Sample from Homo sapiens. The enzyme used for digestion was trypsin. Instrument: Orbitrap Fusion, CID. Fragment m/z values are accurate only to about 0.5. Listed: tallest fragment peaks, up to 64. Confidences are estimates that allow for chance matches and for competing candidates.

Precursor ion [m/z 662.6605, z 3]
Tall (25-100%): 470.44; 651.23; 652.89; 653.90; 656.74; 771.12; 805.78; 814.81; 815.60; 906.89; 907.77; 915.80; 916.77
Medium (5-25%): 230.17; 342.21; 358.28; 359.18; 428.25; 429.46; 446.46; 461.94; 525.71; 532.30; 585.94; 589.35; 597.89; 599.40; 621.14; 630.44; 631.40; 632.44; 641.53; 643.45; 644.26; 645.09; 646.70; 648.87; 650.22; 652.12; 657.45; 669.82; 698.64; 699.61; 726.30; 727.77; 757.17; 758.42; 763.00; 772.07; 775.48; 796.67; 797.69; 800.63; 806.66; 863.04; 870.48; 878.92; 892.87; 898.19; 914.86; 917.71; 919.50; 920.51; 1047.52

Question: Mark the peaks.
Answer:
656.74: p-H2O³⁺
814.81: y17²⁺ or b15²⁺
771.12: b14²⁺
470.44: b7²⁺
589.35: b4
726.30: b5
919.50: y10
358.28: b1
342.21: y3-NH3
727.77: y15²⁺
863.04: b16²⁺
446.46: y4
775.48: y8
532.30: b3
1047.52: y11
428.25: b2-NH3 or y4-H2O
920.51: y10 M+1

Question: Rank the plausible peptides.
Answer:
* (tmt)-QSSGHGRQGSGSGQSPSR (confident)

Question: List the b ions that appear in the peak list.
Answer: b1, b3, b4, b5, b7, b14 and b16.

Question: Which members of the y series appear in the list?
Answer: y4, y8, y10, y11 and y15.